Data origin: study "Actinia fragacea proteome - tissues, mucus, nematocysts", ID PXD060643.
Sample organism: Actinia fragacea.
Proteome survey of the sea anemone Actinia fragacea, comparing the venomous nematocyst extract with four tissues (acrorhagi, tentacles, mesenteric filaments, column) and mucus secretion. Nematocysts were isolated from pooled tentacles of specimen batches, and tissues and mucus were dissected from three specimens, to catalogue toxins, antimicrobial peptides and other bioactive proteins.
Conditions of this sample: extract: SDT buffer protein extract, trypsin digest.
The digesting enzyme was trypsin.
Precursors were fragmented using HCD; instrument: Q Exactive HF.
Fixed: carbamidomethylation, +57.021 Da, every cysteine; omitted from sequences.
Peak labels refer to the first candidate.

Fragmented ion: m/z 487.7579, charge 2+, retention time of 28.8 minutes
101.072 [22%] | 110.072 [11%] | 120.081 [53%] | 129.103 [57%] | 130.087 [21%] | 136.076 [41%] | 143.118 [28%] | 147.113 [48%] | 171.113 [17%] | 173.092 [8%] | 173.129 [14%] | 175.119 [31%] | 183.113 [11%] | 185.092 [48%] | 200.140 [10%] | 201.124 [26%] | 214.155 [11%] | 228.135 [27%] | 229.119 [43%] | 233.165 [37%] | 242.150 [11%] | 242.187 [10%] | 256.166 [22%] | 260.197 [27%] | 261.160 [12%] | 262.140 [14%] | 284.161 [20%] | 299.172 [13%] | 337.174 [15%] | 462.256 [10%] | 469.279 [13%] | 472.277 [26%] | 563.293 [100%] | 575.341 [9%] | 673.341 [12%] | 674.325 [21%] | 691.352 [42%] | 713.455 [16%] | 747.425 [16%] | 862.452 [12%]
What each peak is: imm Q at 101.072 | imm Y at 136.076 | y1 at 175.119 | b2 at 185.092 | a3 at 256.166 | b3 at 284.161 | internal AVQ at 299.172 | y4 at 563.293 | y5-NH3 at 674.325 | y5 at 691.352
Peptide: (+42.01)-AAVQPYQR
Confidence: 0.99
Theoretical neutral mass: 973.4981 Da; Error: +3.2 ppm; Bond coverage: 4 of 7; Source protein: Tight junction protein ZO-1-like isoform X1 (LOC116307187, A0A6P8J083); Location: 2-9
Likely also present: LDTALTVDK, 2+, precursor 488.27. Ions: y1 at 147.113 | b2 at 229.119 | y2 at 262.140 | y4 at 462.256 | y5 at 575.341 | y7 at 747.425 | y8 at 862.452